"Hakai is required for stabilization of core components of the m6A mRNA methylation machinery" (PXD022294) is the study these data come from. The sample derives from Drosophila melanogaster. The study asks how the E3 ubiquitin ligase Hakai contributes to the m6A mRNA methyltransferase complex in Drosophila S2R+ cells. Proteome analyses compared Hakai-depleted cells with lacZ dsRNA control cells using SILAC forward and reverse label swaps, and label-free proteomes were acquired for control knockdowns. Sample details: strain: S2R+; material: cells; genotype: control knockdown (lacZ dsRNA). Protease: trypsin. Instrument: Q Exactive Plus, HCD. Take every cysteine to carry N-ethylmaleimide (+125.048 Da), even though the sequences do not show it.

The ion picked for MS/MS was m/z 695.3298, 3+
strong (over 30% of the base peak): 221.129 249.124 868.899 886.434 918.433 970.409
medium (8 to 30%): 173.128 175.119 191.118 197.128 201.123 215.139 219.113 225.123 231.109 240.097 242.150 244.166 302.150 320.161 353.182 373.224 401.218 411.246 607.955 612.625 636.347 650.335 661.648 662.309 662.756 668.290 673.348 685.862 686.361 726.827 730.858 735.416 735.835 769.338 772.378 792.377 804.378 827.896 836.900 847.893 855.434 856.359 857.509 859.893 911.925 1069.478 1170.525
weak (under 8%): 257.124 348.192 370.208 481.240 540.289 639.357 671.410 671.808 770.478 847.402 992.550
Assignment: TFVEM[Oxidation]DSHEEKVYQAVR (confidence 0.99)
Chemical formula: C90H138N24O31S; Calculated monoisotopic mass: 2082.9681 Da; Matched intensity: 43%; Bonds covered: 10 of 16; Neutral mass: 2082.968 Da
Fragment annotation: 175.119 -> y1+, 636.347 -> y5+, 735.416 -> y6+, 992.550 -> y8+, 673.348 -> y11++, 730.858 -> y12++, 804.378 -> y13++, 868.899 -> y14++, 918.433 -> y15++, 612.625 -> y15+++, 661.648 -> y16+++, 249.124 -> b2+, 348.192 -> b3+, 772.378 -> y13-CH4SO++, 836.900 -> y14-CH4SO++, 859.893 -> y14-H2O++, 886.434 -> y15-CH4SO++, 221.129 -> a2+
Likely interfering peptide: ELQQLQQDQDSEVEHVR/3 at m/z 694.33, with 411.246 -> y3+, 540.289 -> y4+, 639.357 -> y5+, 855.434 -> y7+